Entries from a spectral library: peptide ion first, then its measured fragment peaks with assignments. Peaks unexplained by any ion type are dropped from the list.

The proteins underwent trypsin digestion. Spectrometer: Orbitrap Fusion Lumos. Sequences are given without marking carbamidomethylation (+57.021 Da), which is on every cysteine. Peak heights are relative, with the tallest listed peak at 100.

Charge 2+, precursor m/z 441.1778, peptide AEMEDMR
102.055  24.6 imm. E
104.053  11.9 imm. M
158.092  4.3 y1-17
173.092  64.9 a2
175.119  18.1 y1
201.087  33.5 b2
227.066  2.3 int ED-18
233.094  4.9 int EM-28
243.079  1.6 int EM-18
245.076  2.7 int ED
261.089  3.4 int EM
289.132  5.1 y2-17
306.159  100.0 y2
376.117  7.5 int MED
404.162  3.5 y3-17
421.185  16.9 y3
532.215  7.8 y4-18
550.228  31.2 y4
664.237  2.8 y5-17
681.268  85.1 y5
792.302  7.9 y6-18
810.312  9.2 y6
Posterior probability: 0.99